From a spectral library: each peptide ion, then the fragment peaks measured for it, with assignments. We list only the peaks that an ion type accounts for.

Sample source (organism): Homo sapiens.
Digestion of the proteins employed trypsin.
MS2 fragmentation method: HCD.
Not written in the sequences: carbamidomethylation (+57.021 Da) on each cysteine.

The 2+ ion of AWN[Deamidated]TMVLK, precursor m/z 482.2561
706.3845 | 1.00 (y6+)
230.1302 | 0.78 (a2+)
129.1031 | 0.64 (y1-H2O+)
147.1136 | 0.63 (y1+)
260.1985 | 0.50 (y2+)
258.1253 | 0.47 (b2+)
130.0870 | 0.44 (y1-NH3+)
330.1134 | 0.42 (int. N[Deamidated]TM-H2O)
348.1245 | 0.38 (int. N[Deamidated]TM)
447.1936 | 0.34 (int. N[Deamidated]TMV)
159.0927 | 0.32 (immonium W)
591.3561 | 0.30 (y5+)
438.2227 | 0.25 (y7-NH3++)
104.0539 | 0.18 (immonium M)
359.2669 | 0.16 (y3+)
688.3707 | 0.09 (y6-H2O+)
332.1664 | 0.08 (int. TMV)
892.4673 | 0.07 (y7+)
242.1875 | 0.04 (y2-H2O+)
490.3087 | 0.04 (y4+)
Posterior probability: 99%

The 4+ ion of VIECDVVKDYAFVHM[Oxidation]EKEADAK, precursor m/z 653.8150
185.1645 | 1.00 (a2+)
129.1021 | 0.59 (y1-H2O+)
218.1494 | 0.54 (y2+)
110.0714 | 0.31 (immonium H)
387.0960 | 0.26 (int. ECD-H2O)
136.0754 | 0.25 (immonium Y)
120.0807 | 0.25 (immonium F)
147.1125 | 0.22 (y1+)
213.1592 | 0.20 (b2+)
130.0861 | 0.16 (y1-NH3+)
873.4276 | 0.13 (y8-CH4SO+)
215.1383 | 0.12 (int. IE-CO)
405.1065 | 0.11 (int. ECD)
1010.4874 | 0.11 (y9-CH4SO+)
375.1313 | 0.10 (int. CDV)
200.1389 | 0.10 (y2-H2O+)
504.1747 | 0.10 (int. ECDV)
505.7469 | 0.08 (y9-CH4SO++)
276.0642 | 0.08 (int. CD)
201.1230 | 0.08 (y2-NH3+)
404.2144 | 0.08 (y4+)
272.0685 | 0.08 (int. EC-H2O)
790.3916 | 0.08 (y7+)
867.4218 | 0.07 (y15-CH4SO++)
899.4214 | 0.07 (y15++)
937.4266 | 0.07 (y8+)
243.1328 | 0.06 (int. IE)
290.0801 | 0.06 (int. EC)
102.0552 | 0.06 (immonium E)
537.7479 | 0.06 (y9++)
133.0427 | 0.05 (immonium C(cam))
835.3783 | 0.05 (y14++)
187.1072 | 0.05 (int. DV-CO)
1074.4841 | 0.05 (y9+)
350.1348 | 0.05 (int. DYA)
773.3614 | 0.05 (y7-NH3+)
661.3522 | 0.05 (y6+)
333.1774 | 0.05 (y3+)
533.2554 | 0.05 (y5+)
602.2855 | 0.05 (b10-H2O++)
478.2295 | 0.05 (int. KDYA)
215.1027 | 0.04 (int. DV)
Posterior probability: 99%

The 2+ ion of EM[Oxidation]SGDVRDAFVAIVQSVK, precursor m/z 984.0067
952.0044 | 1.00 (precursor-CH4SO++)
716.4242 | 0.31 (y13++)
647.7924 | 0.19 (b12++)
974.9977 | 0.16 (precursor-H2O++)
147.1137 | 0.15 (y1+)
333.2150 | 0.12 (y3+)
560.3434 | 0.11 (y5+)
129.1031 | 0.11 (y1-H2O+)
461.2769 | 0.10 (y4+)
120.0817 | 0.09 (immonium F)
297.1572 | 0.08 (int. VQS-H2O)
130.0872 | 0.08 (y1-NH3+)
704.3361 | 0.07 (b13++)
1407.6567 | 0.06 (b13+)
612.2747 | 0.06 (b11++)
1294.5822 | 0.06 (b12+)
444.2502 | 0.05 (y4-NH3+)
1343.6656 | 0.05 (b13-CH4SO+)
246.1819 | 0.05 (y2+)
228.1355 | 0.05 (int. VQ)
1442.7328 | 0.05 (b14-CH4SO+)
1223.5509 | 0.04 (b11+)
638.7906 | 0.04 (b12-H2O++)
1506.7357 | 0.04 (b14+)
744.4626 | 0.04 (y7+)
673.4285 | 0.04 (y6+)
443.2654 | 0.04 (y4-H2O+)
198.0893 | 0.04 (int. QS-H2O)
315.1691 | 0.04 (int. VQS)
753.8681 | 0.03 (b14++)
603.2683 | 0.03 (b11-H2O++)
1124.4766 | 0.03 (b10+)
562.7417 | 0.03 (b10++)
1634.7783 | 0.03 (b15+)
1159.5492 | 0.03 (b11-CH4SO+)
216.0993 | 0.02 (int. QS)
101.0720 | 0.02 (immonium Q)
919.4768 | 0.02 (y17++)
185.1298 | 0.02 (int. AI)
1570.7913 | 0.02 (b15-CH4SO+)
259.0757 | 0.02 (b2-H2O+)
1061.6390 | 0.02 (y10+)
Posterior probability: 99%